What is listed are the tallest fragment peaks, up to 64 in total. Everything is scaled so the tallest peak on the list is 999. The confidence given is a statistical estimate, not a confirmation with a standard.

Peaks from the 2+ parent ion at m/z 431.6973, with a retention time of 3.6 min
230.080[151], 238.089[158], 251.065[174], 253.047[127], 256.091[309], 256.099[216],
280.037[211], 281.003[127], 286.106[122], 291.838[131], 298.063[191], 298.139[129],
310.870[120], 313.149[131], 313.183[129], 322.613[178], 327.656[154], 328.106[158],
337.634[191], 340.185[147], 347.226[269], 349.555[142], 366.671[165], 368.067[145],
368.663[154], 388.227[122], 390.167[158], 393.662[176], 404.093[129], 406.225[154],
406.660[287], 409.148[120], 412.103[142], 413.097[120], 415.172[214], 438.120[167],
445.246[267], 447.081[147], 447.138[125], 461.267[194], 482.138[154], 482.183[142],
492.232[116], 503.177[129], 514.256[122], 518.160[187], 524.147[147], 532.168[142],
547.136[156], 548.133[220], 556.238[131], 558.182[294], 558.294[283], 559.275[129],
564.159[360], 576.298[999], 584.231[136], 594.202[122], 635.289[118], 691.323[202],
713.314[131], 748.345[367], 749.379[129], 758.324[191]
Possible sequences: {"NGDDNTVK": 0.99}
PTMs: none; Error: -3.2 ppm; Matched intensity: 21%; Cleavages seen: 5 of 7; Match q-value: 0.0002; From protein: Aminopeptidase N (CCNA_03680, A0A0H3CCT8); Residues: 1185-1192; Measured neutral mass: 861.380 Da; Order taken from the database: T6-K8
What each peak is:
230.080[151] ?, 238.089[158] ?, 251.065[174] ?, 253.047[127] ?, 256.091[309] ?, 256.099[216] ?,
280.037[211] ?, 281.003[127] ?, 286.106[122] ?, 291.838[131] ?, 298.063[191] ?, 298.139[129] ?,
310.870[120] ?, 313.149[131] ?, 313.183[129] ?, 322.613[178] ?, 327.656[154] ?, 328.106[158] ?,
337.634[191] ?, 340.185[147] ?, 347.226[269] y3, 349.555[142] ?, 366.671[165] ?, 368.067[145] ?,
368.663[154] ?, 388.227[122] ?, 390.167[158] ?, 393.662[176] ?, 404.093[129] ?, 406.225[154] ?,
406.660[287] ?, 409.148[120] ?, 412.103[142] ?, 413.097[120] ?, 415.172[214] ?, 438.120[167] ?,
445.246[267] ?, 447.081[147] ?, 447.138[125] ?, 461.267[194] y4, 482.138[154] ?, 482.183[142] ?,
492.232[116] ?, 503.177[129] ?, 514.256[122] ?, 518.160[187] ?, 524.147[147] ?, 532.168[142] ?,
547.136[156] ?, 548.133[220] ?, 556.238[131] ?, 558.182[294] ?, 558.294[283] y5-H2O, 559.275[129] y5-NH3,
564.159[360] ?, 576.298[999] y5, 584.231[136] ?, 594.202[122] ?, 635.289[118] ?, 691.323[202] y6,
713.314[131] ?, 748.345[367] y7, 749.379[129] ?, 758.324[191] ?

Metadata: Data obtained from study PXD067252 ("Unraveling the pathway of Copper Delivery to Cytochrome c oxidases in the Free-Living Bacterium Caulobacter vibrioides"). The sample was obtained from Caulobacter vibrioides NA1000. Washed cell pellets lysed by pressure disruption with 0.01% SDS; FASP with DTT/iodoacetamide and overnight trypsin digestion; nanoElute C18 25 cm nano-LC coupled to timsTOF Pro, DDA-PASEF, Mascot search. Digestion was done with trypsin. The experiment used timsTOF Pro as its mass spectrometer.